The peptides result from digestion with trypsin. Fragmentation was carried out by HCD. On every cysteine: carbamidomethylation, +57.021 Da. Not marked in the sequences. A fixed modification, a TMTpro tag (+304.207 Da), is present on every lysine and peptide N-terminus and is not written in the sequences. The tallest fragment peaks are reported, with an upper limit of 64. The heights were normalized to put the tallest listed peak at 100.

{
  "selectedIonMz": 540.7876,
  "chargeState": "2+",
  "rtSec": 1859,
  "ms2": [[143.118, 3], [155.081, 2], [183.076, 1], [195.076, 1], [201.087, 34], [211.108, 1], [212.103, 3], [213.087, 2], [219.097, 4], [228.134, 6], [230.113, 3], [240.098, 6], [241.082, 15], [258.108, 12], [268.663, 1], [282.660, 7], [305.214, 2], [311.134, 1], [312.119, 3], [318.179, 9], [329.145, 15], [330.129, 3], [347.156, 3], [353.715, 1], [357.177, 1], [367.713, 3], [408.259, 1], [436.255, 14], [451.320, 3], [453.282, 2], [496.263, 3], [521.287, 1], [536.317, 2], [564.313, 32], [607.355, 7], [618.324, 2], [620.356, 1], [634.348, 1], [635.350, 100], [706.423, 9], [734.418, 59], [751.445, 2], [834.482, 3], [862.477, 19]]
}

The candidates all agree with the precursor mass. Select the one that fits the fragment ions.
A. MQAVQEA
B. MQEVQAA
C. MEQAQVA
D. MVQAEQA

MQAVQEA, listed as A. Number of matched b and y ions: 7 for A, 2 for B, 1 for C and 3 for D.

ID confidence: 98%
Ion assignments: 219.097 y(2) +EA, 347.156 y(3) +Q, 436.255 b(1) +M, 564.313 b(2) +Q, 635.350 b(3) +A, 734.418 b(4) +V, 862.477 b(5) +Q, 201.087 y(2)-H2O, 329.145 y(3)-H2O, 330.129 y(3)-NH3, 618.324 b(3)-NH3, 408.259 a(1), 536.317 a(2), 607.355 a(3), 706.423 a(4), 834.482 a(5), 228.134 internal-VQ, 230.113 internal-QE-CO, 240.098 internal-QE-H2O, 258.108 internal-QE, 357.177 internal-VQE, 305.214 whole tag